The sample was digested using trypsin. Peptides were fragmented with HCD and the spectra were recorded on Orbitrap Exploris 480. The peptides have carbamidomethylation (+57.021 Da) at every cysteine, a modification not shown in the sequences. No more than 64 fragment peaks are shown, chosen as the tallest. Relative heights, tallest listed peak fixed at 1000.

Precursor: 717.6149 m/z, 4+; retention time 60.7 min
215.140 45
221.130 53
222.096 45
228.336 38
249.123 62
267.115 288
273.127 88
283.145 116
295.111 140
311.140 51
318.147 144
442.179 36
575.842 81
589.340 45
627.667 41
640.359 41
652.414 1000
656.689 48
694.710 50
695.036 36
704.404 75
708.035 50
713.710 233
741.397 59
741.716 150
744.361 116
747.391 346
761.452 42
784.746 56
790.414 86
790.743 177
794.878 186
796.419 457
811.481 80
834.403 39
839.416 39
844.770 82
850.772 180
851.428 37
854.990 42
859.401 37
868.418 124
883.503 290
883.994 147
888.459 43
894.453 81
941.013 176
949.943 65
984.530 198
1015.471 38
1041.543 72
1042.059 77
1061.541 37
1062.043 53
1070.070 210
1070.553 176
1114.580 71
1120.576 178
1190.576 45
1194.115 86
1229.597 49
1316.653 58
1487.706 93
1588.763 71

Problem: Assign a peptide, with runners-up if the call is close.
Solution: SVMYFTGNSDGSTIKENRLDPPIVAR
Reliability: 0.99
Other contenders: -

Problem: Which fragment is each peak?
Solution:
ion	m/z
y6	652.414
y22^3+	796.419
y21^3+	747.391
y16^2+	883.503
internal-MY-28	267.115
y20^3+	713.710
y20^2+	1070.070
y18^2+	984.530
b15^2+	794.878
y23^3+	850.772
y21^2+	1120.576
y17^2+	941.013
b3	318.147
internal-MY	295.111
internal-YF-28	283.145
y22^2+	1194.115
y24^3+	894.453
y10^2+	575.842
y14^2+	811.481
y12^2+	704.404
y19^2+	1041.543
internal-FT	249.123
internal-FT-28	221.130
y20-17^2+ M+1	1062.043
internal-YF	311.140
y19^3+	694.710
y18^3+	656.689
internal-TI	215.140
y16^3+	589.340
y15^2+	854.990
y11^2+	640.359
y17^3+	627.667
y20-17^2+	1061.541
b16^2+	859.401
internal-MYF	442.179

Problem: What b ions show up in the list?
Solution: b3, b15 and b16.

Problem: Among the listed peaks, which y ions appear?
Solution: y6, y10, y11, y12, y14, y15, y16, y17, y18, y19, y20, y21, y22, y23 and y24.